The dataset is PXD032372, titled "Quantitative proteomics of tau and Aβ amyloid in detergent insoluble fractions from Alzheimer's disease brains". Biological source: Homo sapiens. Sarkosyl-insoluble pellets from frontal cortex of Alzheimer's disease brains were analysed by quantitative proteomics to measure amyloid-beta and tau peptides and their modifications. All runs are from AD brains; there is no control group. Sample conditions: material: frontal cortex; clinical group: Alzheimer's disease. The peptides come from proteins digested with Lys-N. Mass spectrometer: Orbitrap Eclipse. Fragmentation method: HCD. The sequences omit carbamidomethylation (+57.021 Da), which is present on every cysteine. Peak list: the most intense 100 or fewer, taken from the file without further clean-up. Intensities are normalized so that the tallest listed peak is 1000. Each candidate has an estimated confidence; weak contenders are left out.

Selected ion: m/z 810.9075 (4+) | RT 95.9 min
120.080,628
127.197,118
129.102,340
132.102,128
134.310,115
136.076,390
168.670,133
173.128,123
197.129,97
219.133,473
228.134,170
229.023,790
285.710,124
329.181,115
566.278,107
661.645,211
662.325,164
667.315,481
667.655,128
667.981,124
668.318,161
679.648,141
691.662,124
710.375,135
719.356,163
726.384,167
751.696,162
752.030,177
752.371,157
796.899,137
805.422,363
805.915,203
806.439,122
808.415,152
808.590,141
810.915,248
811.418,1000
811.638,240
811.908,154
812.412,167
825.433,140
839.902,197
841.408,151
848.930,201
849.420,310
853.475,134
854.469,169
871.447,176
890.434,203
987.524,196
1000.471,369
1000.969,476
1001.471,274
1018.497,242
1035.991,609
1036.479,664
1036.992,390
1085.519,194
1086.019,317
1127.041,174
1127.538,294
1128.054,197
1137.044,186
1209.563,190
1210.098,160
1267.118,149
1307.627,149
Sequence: KSRQELEQHSVDTASTSDAVTFITYVQSL
Confidence in the match: fairly confident, 90%
Modifications: none | Formula: C139H222N38O51 | Mass error: +1.9 ppm | Cleavages seen: 10 of 28 | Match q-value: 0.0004 | From protein: Cytoplasmic dynein 1 heavy chain 1 (DYNC1H1, Q14204) | Location: 1148-1176 | Observed mass: 3239.601 Da | Residues whose order the peaks leave open: K1-E7, Q8-D12, T13-S15, T16-D18, T21-F22, T24-Q27
Ion assignments:
120.080	imm(F)
132.102	y1
136.076	imm(Y)
219.133	y2
228.134	VQ internal
329.181	y3-H2O
566.278	b15^3+
667.315	b18^3+
667.655	b18^3+ isotope
710.375	y6
719.356	b12^2+
796.899	b14-NH3^2+
806.439	y7-NH3
839.902	b15-H2O^2+
848.930	b15^2+
871.447	b7
890.434	b16-H2O^2+
1000.471	b18^2+
1000.969	b18^2+ isotope
1001.471	b18^2+ 2nd isotope
1035.991	b19^2+
1085.519	b20^2+
1086.019	b20^2+ isotope
1127.041	b21-H2O^2+
1127.538	b21-NH3^2+
1209.563	b22^2+
1307.627	b24-H2O^2+